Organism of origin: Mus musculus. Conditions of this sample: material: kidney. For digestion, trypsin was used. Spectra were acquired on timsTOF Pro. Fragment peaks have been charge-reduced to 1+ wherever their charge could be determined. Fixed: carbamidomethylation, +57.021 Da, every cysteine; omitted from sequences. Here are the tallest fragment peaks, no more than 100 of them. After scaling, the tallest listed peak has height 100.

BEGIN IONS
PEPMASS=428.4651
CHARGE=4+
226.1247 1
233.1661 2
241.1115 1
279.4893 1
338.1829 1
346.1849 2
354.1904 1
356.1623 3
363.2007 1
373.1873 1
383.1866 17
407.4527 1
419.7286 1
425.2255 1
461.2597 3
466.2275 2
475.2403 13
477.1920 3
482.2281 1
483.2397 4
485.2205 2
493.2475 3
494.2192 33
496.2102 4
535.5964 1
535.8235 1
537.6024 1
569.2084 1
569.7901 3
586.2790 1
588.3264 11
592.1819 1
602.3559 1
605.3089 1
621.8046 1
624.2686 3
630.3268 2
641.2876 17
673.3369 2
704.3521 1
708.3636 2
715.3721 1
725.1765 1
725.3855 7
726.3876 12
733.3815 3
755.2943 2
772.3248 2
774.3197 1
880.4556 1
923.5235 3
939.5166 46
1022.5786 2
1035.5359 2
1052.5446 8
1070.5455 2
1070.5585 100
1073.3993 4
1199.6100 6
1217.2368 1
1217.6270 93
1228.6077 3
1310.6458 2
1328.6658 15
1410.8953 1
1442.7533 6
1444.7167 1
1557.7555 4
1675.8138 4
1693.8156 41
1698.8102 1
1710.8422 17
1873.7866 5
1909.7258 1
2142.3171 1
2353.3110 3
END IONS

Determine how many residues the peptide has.
Number of residues: 12.

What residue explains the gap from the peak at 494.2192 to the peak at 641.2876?
Spacing 147.0684 -> phenylalanine (F), residue mass 147.0684.

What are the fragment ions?
* 338.18 = y2 +YR
* 475.24 = y3 +H
* 588.33 = y4 +L
* 725.39 = y5 +H
* 363.20 = y5^2
* 939.52 = y6 +K[hydroxyisobutyryl]
* 1070.56 = y7 +M
* 1217.63 = y8 +F
* 494.22 = b4
* 641.29 = b5 +F
* 772.32 = b6 +M
* 708.36 = y5-NH3
* 1328.67 = y9-NH3
* 477.19 = b4-NH3
* 755.29 = b6-NH3
* 485.22 = b7-NH3^2
* 241.11 = a2
* 466.23 = a4
* 1710.84 = p
* 373.19 = PQF internal
* 483.24 = MK[hydroxyisobutyryl]H internal
* 493.25 = FMK[hydroxyisobutyryl] internal

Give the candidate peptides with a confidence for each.
HMPQFMK[hydroxyisobutyryl]HLHYR, good